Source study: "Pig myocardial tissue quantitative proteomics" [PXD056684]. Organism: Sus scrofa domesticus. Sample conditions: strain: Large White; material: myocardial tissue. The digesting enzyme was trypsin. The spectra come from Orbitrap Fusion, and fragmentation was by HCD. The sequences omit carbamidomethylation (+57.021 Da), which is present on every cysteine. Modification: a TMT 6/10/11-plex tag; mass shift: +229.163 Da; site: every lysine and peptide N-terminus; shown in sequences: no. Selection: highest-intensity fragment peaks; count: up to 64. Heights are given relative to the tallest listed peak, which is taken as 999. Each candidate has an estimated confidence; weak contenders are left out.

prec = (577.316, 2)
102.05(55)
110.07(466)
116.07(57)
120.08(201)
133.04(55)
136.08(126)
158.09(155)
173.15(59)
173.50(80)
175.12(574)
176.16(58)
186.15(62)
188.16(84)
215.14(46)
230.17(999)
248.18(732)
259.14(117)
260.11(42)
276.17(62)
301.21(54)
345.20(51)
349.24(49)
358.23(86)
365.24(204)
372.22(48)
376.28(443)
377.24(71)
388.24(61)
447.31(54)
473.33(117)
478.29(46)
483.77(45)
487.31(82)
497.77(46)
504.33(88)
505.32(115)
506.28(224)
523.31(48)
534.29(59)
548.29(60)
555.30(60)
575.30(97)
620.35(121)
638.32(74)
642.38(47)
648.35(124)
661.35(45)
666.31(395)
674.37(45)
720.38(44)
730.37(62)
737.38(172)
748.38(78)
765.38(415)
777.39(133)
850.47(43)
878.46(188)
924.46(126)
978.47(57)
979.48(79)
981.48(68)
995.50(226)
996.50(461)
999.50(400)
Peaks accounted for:
175.12: y1 +R
276.17: y2 +T
648.35: y5 +CVL
777.39: y6 +E
377.24: b1 +F
506.28: b2 +E
666.31: b3 +C
765.38: b4 +V
878.46: b5 +L
158.09: y1-NH3
259.14: y2-NH3
372.22: y3-NH3
349.24: a1
478.29: a2
638.32: a3
737.38: a4
850.47: a5
102.05: immonium E
120.08: immonium F
133.04: immonium C(cam)
230.17: intact tag
Putative peptide: FECVLTR [99%]
Mods: only the fixed ones
Elemental formula: C48[13C]4H85N12[15N]O14S
Theoretical neutral mass: 1152.6164 Da
Bonds covered: 6 of 6
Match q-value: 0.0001